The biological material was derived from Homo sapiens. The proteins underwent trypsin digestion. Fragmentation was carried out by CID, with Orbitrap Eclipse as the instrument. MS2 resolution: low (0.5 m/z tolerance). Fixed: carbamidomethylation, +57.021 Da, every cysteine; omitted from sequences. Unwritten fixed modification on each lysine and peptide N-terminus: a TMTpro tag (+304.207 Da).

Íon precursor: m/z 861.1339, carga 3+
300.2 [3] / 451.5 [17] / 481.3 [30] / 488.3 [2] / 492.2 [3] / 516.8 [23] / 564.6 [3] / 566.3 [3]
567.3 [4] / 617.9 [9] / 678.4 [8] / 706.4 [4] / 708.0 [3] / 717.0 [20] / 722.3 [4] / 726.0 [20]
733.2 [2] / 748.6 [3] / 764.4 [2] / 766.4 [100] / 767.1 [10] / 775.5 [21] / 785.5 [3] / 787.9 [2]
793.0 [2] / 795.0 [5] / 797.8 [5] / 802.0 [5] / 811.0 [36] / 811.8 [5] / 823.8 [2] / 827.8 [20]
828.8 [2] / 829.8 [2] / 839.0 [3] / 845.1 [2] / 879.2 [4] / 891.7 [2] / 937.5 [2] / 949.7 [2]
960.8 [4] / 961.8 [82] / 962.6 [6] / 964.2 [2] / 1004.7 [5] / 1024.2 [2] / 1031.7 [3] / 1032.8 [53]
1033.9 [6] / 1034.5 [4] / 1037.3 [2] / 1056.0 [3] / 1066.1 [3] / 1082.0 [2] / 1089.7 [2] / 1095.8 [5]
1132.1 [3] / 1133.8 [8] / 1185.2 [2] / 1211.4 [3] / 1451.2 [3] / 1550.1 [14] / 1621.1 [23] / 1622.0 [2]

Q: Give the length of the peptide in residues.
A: Number of residues: 19.

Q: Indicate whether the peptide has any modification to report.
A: Nope.

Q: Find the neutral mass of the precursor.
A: The neutral mass is 2580.380 Da, from (m/z − 1.00728) × 3.

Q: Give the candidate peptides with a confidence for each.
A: GILSDDVETDTVAPGENLK
Confidence: 0.99

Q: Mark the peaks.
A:
mz,ion
451.5,y1
564.6,y2
678.4,y3
961.8,y6
481.3,y6++
1032.8,y7
516.8,y7++
839.0,y13++
1004.7,b7
1133.8,b8
617.9,b9++
726.0,b11++
1550.1,b12
775.5,b12++
1621.1,b13
811.0,b13++
1066.1,b18++
717.0,b11-H2O++
766.4,b12-H2O++
879.2,b15-H2O++
962.6,y6 iso1
1033.9,y7 iso1
1622.0,b13 iso1

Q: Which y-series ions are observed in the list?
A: y1, y2, y3, y6, y7 and y13.